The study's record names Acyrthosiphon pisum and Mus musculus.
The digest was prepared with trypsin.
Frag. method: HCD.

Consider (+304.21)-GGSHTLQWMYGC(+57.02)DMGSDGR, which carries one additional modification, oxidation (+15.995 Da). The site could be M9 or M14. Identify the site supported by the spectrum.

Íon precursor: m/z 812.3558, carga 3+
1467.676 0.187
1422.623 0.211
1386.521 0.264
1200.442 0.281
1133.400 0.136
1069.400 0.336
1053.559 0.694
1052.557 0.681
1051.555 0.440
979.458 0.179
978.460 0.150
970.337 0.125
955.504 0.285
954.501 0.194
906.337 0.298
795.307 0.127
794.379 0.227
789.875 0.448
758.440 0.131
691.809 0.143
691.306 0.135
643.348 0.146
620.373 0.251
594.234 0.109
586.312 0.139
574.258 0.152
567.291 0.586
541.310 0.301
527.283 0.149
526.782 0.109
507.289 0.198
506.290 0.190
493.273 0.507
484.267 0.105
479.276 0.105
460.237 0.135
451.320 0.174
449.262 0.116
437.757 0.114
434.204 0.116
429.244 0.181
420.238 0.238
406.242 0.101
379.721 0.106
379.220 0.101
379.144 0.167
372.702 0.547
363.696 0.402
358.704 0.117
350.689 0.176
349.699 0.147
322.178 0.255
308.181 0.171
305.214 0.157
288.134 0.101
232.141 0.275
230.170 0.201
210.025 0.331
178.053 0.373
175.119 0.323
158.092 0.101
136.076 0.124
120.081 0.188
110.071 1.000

Agreement with y(9) at 970.337 and y(10) at 1133.400 is found for M14 but not for M9. The residue carrying it is M14: (+304.21)-GGSHTLQWMYGC(+57.02)DM(+15.99)GSDGR.

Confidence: very strong, 99%
Annotation:
imm. H: 110.071
b(5)(2+): 372.702
b(7)(2+): 493.273
b(5)-H2O(2+): 363.696
y(10)-CH4SO: 1069.400
y(1): 175.119
y(9)-CH4SO: 906.337
y(11)-CH4SO: 1200.442
y(2): 232.141
y(12)-CH4SO: 1386.521
b(4)(2+): 322.178
b(6)-H2O(2+): 420.238
b(3): 506.290
b(6)(2+): 429.244
intact tag: 305.214
y(6)-CH4SO: 574.258
b(4): 643.348
b(8)(2+): 586.312
y(10): 1133.400
y(9): 970.337
imm. Y: 136.076
y(4): 434.204
b(7)-H2O(2+): 484.267
y(1)-NH3: 158.092